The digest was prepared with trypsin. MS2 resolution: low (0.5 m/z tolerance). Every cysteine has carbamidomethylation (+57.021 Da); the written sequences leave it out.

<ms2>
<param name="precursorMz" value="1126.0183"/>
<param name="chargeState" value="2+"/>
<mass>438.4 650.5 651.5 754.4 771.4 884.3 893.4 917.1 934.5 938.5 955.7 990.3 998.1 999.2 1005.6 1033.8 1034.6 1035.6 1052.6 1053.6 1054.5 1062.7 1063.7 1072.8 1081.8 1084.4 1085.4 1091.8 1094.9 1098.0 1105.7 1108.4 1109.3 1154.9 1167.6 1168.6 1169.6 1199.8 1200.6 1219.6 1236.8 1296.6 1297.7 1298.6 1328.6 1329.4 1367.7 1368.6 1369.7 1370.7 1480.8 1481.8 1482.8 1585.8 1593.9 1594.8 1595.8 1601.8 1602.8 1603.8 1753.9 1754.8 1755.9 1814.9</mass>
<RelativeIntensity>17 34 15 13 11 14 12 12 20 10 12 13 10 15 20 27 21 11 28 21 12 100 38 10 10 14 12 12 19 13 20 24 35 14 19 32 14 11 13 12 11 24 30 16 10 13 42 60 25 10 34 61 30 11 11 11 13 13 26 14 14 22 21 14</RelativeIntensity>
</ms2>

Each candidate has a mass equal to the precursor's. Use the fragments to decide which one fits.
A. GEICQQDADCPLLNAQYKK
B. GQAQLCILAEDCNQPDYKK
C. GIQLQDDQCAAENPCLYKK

Answer: B
Ion matches (b and y): 3 for A, 18 for B and 6 for C.

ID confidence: 99%
Peak identities: 438.4 = y3; 650.5 = y5; 651.5 = y5 13C; 754.4 = b7-NH3; 771.4 = b7; 938.5 = b9-NH3; 955.7 = b9; 998.1 = y16 2+; 1033.8 = y17 2+; 1052.6 = y8; 1053.6 = y8 13C; 1167.6 = y9; 1199.8 = b11; 1296.6 = y10; 1367.7 = y11; 1480.8 = y12; 1593.9 = y13; 1594.8 = y13 13C; 1601.8 = b14; 1753.9 = y14